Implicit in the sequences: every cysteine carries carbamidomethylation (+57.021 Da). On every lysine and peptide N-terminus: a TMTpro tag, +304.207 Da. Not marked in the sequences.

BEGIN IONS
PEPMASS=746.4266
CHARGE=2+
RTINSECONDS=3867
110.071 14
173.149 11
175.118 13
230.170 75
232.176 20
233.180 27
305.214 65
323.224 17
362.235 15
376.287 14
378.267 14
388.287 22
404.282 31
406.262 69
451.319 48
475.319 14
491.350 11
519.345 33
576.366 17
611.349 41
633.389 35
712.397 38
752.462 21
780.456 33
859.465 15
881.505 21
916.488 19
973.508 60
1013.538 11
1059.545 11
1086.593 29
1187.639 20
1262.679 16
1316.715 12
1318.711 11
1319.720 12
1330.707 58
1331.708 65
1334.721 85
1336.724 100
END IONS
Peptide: GTAVFTCK (0.98)
Formula: C54[13C]14H112N12[15N]4O18S; Calculated monoisotopic mass: 1490.8412 Da; Mass error: -1.7 ppm; Backbone bonds with an ion: 5 of 7; Neutral mass: 1490.839 Da; Residues the ladder does not order: T2-V4
Peak labels: 305.214 -> tag ion | 362.235 -> b1 | 451.319 -> y1 | 611.349 -> y2 | 633.389 -> b4 | 712.397 -> y3 | 752.462 -> a5 | 780.456 -> b5 | 859.465 -> y4 | 881.505 -> b6

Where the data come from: Taxonomy: Homo sapiens. Proteolysis was carried out with trypsin. Spectra were recorded on Orbitrap Exploris 480 using HCD fragmentation.